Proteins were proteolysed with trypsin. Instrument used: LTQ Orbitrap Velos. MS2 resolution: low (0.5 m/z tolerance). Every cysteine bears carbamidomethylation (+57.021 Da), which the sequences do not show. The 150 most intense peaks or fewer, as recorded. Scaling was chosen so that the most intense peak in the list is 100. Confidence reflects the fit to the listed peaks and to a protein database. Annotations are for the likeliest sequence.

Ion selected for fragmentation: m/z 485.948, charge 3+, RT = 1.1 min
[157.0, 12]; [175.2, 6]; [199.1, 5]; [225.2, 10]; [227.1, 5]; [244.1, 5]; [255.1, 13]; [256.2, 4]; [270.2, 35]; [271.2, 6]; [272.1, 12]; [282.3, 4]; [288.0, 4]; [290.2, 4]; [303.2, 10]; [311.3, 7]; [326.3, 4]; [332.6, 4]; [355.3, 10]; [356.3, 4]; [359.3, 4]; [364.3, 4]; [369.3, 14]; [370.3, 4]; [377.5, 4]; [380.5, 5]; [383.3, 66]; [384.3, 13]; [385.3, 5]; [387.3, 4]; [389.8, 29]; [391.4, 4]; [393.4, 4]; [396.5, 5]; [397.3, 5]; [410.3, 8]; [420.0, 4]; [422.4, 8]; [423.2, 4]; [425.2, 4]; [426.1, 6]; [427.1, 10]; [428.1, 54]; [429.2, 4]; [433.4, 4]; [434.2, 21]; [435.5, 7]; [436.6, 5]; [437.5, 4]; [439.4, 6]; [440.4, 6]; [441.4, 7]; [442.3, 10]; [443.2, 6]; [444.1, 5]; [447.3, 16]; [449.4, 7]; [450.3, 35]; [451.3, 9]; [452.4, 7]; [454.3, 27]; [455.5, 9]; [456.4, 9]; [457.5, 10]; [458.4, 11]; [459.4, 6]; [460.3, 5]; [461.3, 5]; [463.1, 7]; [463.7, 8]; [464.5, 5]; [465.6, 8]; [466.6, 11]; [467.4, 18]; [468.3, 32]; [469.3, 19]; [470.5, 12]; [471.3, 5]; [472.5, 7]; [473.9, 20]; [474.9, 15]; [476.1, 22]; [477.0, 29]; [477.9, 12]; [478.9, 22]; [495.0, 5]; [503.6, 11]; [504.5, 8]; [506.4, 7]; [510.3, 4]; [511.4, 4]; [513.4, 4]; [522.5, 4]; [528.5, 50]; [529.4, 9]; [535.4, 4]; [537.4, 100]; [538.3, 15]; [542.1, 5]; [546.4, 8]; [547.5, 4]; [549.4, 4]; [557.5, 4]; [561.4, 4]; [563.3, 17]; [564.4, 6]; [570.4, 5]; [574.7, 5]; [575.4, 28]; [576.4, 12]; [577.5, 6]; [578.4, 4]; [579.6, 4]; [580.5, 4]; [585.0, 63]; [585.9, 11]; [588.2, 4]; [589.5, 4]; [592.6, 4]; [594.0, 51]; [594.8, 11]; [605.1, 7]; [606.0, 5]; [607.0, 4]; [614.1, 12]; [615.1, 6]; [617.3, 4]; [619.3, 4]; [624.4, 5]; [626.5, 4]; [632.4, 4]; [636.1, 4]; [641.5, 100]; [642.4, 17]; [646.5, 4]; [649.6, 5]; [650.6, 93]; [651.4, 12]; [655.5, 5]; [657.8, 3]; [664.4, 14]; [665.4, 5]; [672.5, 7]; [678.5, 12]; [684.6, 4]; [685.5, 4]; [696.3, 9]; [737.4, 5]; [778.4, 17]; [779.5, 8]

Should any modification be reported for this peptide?
Yes, it bears oxidation on M11.

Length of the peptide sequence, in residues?
Peptide length = 13 residues.

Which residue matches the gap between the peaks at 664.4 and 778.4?
The spacing comes out at 114.0. That corresponds to asparagine (N), residue mass 114.0.

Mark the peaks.
y1 +R = 175.2; y2 +Q = 303.2; y3 +M[Oxidation] = 450.3; y4 +L = 563.3; y5 +T = 664.4; y6 +N = 778.4; y6 2+ = 389.8; y9 2+ +VPV = 537.4; y10 2+ +I = 594.0; y11 2+ +L = 650.6; b3 +GVL = 270.2; b4 +I = 383.3; b7 +VPV = 678.5; b9 2+ +NT = 447.3; b12 2+ +LM[Oxidation]Q = 641.5; a4 = 355.3; a5 = 454.3; b2 or y1-H2O = 157.0; b4 13C = 384.3; y3 13C = 451.3; y4 13C = 564.4; y5 13C = 665.4; y6 13C = 779.5

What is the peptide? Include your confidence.
GVLIVPVNTLM[Oxidation]QR - 0.99

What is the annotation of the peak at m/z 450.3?
The ion observed at m/z 450.3 is y3. It represents the last 3 residues (MQR), charge 1+.